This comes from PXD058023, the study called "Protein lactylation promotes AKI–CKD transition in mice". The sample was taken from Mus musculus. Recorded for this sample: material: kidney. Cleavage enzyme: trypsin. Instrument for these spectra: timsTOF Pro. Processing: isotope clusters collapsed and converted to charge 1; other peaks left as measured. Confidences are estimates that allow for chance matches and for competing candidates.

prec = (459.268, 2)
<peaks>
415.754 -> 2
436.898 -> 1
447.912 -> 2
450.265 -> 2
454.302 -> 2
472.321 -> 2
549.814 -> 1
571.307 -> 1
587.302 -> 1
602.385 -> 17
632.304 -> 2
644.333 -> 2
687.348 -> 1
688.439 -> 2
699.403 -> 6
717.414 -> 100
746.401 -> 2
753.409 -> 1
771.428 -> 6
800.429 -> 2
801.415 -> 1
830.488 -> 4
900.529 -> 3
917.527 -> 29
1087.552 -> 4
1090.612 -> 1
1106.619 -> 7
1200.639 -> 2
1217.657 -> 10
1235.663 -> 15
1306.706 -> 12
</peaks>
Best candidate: SLDGK[+86.0368]AIK [highly likely]
Share of listed intensity explained: 69%
Neutral mass: 916.521 Da
Residues whose order the peaks leave open: G4-K5, A6-I7
Assignments:
| m/z | ion |
|---|---|
| 415.754 | y7^2 |
| 450.265 | parent-H2O^2 |
| 587.302 | b5 |
| 602.385 | y5 |
| 699.403 | y6-H2O |
| 717.414 | y6 |
| 753.409 | b7-H2O |
| 771.428 | b7 |
| 830.488 | y7 |
| 917.527 | parent |